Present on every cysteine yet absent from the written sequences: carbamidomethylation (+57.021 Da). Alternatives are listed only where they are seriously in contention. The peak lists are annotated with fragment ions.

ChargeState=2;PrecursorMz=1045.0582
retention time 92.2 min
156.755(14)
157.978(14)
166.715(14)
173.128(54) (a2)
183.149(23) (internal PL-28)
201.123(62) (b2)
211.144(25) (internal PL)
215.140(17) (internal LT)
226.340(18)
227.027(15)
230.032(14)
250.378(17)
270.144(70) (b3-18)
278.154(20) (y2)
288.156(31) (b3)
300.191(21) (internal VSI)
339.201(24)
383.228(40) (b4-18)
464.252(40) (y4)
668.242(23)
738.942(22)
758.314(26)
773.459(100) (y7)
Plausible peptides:
1. TVSIVGVLTDDTDPLVSVMK [0.90]
Calculated mass: 2088.1024 Da
Share of listed intensity explained: 72%
Source protein: 26S proteasome regulatory subunit 4 homolog (MMYC01_204414, A0A175W5H5)
Residues: 175-194
Species: Madurella mycetomatis
Order not fixed by the main ion series: T1-V2, I4-D13, P14-V16, S17-V18, M19-K20

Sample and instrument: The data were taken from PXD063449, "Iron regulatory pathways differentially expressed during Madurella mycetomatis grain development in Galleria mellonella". Derived from Madurella mycetomatis. Sample details: strain: MM55; material: mycelia; treatment: iron limitation; time: 7 days; medium: iron-deplete yeast nitrogen base with glucose and glutamine, pH 6.5; extract: SDS lysate, FASP tryptic digest. Protease used: trypsin. Mass spectrometer Q Exactive, fragmentation HCD.